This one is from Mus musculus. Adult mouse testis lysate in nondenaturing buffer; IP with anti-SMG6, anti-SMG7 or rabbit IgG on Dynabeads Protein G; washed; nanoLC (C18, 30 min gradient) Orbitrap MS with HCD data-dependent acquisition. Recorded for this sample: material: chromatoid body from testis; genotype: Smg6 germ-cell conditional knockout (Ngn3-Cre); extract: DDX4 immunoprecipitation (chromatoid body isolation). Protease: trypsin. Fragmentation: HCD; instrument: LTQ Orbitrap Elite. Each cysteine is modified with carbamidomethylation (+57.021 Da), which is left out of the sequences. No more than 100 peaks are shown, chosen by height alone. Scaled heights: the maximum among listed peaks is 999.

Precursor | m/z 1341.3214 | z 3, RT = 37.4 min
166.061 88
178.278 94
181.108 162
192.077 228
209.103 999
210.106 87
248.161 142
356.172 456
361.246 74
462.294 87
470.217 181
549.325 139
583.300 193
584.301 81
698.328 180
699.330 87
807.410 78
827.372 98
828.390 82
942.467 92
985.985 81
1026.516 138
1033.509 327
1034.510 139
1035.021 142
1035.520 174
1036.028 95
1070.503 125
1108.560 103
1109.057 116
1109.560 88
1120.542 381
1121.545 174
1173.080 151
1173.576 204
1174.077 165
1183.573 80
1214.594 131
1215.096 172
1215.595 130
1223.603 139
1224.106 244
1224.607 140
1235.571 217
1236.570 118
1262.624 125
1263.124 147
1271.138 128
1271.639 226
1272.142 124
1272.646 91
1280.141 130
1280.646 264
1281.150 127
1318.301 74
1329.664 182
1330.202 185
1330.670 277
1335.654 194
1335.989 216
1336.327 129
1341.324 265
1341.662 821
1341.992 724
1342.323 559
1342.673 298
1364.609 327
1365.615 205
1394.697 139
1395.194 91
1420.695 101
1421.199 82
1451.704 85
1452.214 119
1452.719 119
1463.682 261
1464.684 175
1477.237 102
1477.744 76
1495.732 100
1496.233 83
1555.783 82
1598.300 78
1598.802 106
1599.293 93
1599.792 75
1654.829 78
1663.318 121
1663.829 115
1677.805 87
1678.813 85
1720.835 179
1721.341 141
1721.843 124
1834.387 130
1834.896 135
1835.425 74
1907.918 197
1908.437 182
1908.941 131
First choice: AHFNLDESGVLSLDRVESVFETLVEDSPEEESTLTK
Reliability: almost certain, 99%
Mods: none
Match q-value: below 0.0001
Source protein: Hypoxia up-regulated protein 1 (Hyou1, Q9JKR6)
Position in protein: 541-576
Species: Mus musculus
Residues the ladder does not order: A1-H2, S8-V10, S12-D14, R15-F20, P28-E29, T35-K36
Peak labels: 248.161 = y2, 361.246 = y3, 462.294 = y4, 549.325 = y5, 807.410 = y7, 1033.509 = y9, 1120.542 = y10, 1235.571 = y11, 1364.609 = y12, 1463.682 = y13, 1677.805 = y15, 1262.624 = y22++, 1598.300 = y29++, 209.103 = b2, 356.172 = b3, 470.217 = b4, 583.300 = b5, 698.328 = b6, 827.372 = b7, 1070.503 = b10, 1183.573 = b11, 1108.560 = b20++, 1173.080 = b21++, 1223.603 = b22++, 1280.141 = b23++, 1451.704 = b26++, 1026.516 = b19-NH3++, 1214.594 = b22-H2O++, 1271.138 = b23-H2O++, 1271.639 = b23-NH3++, 181.108 = a2, 1341.324 = parent+++, 210.106 = b2 isotope, 584.301 = b5 isotope, 699.330 = b6 isotope, 1034.510 = y9 isotope, 1035.520 = y9 2nd isotope, 1109.057 = b20++ isotope, 1109.560 = b20++ 2nd isotope, 1121.545 = y10 isotope, 1173.576 = b21++ isotope, 1174.077 = b21++ 2nd isotope, 1215.096 = b22-H2O++ isotope, 1215.595 = b22-H2O++ 2nd isotope, 1224.106 = b22++ isotope, 1224.607 = b22++ 2nd isotope, 1236.570 = y11 isotope, 1263.124 = y22++ isotope, 1272.142 = b23-NH3++ isotope, 1272.646 = b23-NH3++ 2nd isotope, 1280.646 = b23++ isotope, 1281.150 = b23++ 2nd isotope, 1341.662 = parent+++ isotope, 1341.992 = parent+++ 2nd isotope, 1342.323 = parent+++ 3rd isotope, 1365.615 = y12 isotope, 1452.214 = b26++ isotope, 1452.719 = b26++ 2nd isotope, 1464.684 = y13 isotope, 1598.802 = y29++ isotope, 1599.293 = y29++ 2nd isotope, 1599.792 = y29++ 3rd isotope, 1678.813 = y15 isotope